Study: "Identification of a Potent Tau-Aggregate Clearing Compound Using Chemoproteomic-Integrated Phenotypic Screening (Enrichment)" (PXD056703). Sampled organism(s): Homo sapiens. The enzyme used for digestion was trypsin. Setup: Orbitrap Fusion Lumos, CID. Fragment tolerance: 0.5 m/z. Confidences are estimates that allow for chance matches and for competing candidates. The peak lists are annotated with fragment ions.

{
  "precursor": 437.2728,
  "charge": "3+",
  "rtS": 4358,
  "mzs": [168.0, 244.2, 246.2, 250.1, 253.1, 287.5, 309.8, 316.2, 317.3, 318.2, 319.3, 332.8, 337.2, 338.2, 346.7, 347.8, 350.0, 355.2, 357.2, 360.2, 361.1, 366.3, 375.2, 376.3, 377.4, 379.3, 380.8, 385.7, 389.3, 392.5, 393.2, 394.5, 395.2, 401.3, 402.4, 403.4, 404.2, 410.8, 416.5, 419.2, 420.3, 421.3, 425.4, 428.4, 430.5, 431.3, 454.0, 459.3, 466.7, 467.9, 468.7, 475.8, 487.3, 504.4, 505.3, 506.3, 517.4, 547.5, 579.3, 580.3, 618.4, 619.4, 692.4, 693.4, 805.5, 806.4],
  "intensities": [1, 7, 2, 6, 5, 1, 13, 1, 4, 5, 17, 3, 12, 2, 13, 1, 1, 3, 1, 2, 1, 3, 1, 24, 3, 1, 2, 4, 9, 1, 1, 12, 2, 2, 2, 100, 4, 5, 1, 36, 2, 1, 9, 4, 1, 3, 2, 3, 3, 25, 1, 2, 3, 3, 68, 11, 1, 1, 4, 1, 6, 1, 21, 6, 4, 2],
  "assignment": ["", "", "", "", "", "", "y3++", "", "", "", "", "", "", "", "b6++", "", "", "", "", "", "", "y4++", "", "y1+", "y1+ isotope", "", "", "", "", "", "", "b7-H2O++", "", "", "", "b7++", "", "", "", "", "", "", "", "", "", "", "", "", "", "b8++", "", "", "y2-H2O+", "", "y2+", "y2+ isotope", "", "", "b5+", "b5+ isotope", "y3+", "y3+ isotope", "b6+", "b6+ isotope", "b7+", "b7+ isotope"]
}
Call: VHLTQLLEK(tmt)
Confidence: 99%
Modified residues: a TMT 6/10/11-plex tag on K9; Calculated mass: 1308.7968 Da; Mass error: -0.2 ppm; Bonds covered: 4 of 8; Precursor neutral mass: 1308.797 Da; Order not fixed by the main ion series: V1-Q5